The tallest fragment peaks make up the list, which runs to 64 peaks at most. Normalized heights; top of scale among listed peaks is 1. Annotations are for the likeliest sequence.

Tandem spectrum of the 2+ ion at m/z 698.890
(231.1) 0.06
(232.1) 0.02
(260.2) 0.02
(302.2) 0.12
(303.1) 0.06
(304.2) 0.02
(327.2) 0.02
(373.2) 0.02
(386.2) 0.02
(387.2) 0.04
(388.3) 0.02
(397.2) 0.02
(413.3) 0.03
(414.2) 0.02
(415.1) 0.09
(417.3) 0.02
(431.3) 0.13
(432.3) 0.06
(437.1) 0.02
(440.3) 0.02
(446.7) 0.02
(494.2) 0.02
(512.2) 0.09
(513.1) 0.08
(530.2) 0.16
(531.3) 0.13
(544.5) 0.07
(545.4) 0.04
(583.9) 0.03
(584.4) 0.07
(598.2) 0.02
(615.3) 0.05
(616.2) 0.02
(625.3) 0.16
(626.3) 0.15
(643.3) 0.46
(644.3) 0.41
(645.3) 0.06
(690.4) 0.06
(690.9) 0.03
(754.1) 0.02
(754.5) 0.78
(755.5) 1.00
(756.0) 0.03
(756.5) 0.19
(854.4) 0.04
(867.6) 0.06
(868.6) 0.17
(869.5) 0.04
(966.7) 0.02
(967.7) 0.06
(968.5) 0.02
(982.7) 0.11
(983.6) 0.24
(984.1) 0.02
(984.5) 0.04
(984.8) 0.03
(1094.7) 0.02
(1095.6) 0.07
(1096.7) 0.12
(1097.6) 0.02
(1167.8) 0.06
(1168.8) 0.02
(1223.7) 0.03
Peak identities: 431.3 y3 +QQR | 544.5 y4 +L | 754.5 y6 +PL | 867.6 y7 +I | 982.7 y8 +D | 1095.6 y9 +L | 583.9 y10(2+) +A | 231.1 b2 +TE | 302.2 b3 +A | 415.1 b4 +L | 530.2 b5 +D | 643.3 b6 +I | 966.7 b9 +PLL | 1094.7 b10 +Q | 413.3 y3-18 | 397.2 b4-18 | 512.2 b5-18 | 625.3 b6-18 | 387.2 a4 | 615.3 a6
Interpretation: TEALDIPLLQQR, very strong
Formula: C61H105N17O20; Theoretical neutral mass: 1395.7722 Da; Intensity explained: 42%; Cleavages seen: 8 of 11; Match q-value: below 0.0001; Source protein: F-ATPase gamma subunit (AB1Y20_023323, A0AB34JGA5); Species: Prymnesium parvum; Precursor neutral mass: 1395.765 Da; Residues whose order the peaks leave open: T1-E2, P7-L8, Q11-R12

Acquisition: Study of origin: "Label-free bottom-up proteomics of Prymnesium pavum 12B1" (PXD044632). Sample organism: Prymnesium parvum. Sample details: strain: 12B1; material: lyophilized cell pellet; extract: tryptic peptides (urea/SDS lysate). The peptides come from proteins digested with trypsin. Setup: Orbitrap Fusion, CID. The fragment scans are low resolution (about ±0.5 m/z).